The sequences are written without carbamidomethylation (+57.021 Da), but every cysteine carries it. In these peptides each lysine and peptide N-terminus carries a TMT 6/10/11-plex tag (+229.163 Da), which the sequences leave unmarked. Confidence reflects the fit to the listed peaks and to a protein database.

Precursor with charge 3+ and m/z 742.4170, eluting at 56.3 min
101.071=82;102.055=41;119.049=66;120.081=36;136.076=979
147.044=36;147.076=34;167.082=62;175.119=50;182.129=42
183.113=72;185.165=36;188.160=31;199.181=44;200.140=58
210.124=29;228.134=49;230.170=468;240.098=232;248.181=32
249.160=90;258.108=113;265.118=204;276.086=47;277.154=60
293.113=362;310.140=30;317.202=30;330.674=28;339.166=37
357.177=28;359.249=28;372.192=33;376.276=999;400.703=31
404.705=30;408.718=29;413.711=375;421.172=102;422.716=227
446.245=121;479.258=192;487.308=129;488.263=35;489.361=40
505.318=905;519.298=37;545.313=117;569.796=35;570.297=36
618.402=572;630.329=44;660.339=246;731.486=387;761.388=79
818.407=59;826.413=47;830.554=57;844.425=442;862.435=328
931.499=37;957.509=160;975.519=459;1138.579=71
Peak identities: y1 at 376.28 | y2 at 505.32 | y3 at 618.40 | y4 at 731.49 | y5 at 830.55 | b1 at 317.20 | b2 at 446.25 | b3 at 545.31 | b4 at 660.34 | b5 at 761.39 | b6 at 862.44 | b7 at 975.52 | b8 at 1138.58 | y1-17 at 359.25 | y2-18 at 487.31 | b6-18 at 844.43 | b7-18 at 957.51 | QV-28 internal at 200.14 | QV internal at 228.13 | EQ-18 internal at 240.10 | LY-28 internal at 249.16 | EQ internal at 258.11 | YE-28 internal at 265.12 | LY internal at 277.15 | YE internal at 293.11 | EQV-18 internal at 339.17 | EQV internal at 357.18 | YEQ internal at 421.17 | imm. Q at 101.07 | imm. E at 102.06 | imm. Y at 136.08 | whole tag at 230.17
Ranking:
#1 SEVDTTLYEQVLLEK - near certain
Modified residues: only the fixed ones | Chemical formula: C94[13C]8H167N19[15N]2O33 | Calculated monoisotopic mass: 2224.2244 Da | Precursor error: +2.1 ppm | Share of listed intensity explained: 80% | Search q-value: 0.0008 | Protein: Anoctamin-10 (Ano10, Q8BH79) | Protein positions: 472-486 | Organism: Mus musculus | Observed mass: 2224.229 Da

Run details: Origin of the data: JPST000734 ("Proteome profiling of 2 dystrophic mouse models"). Species: Mus musculus. Digested with trypsin. The mass spectrometer used was Q Exactive, with HCD as the fragmentation method.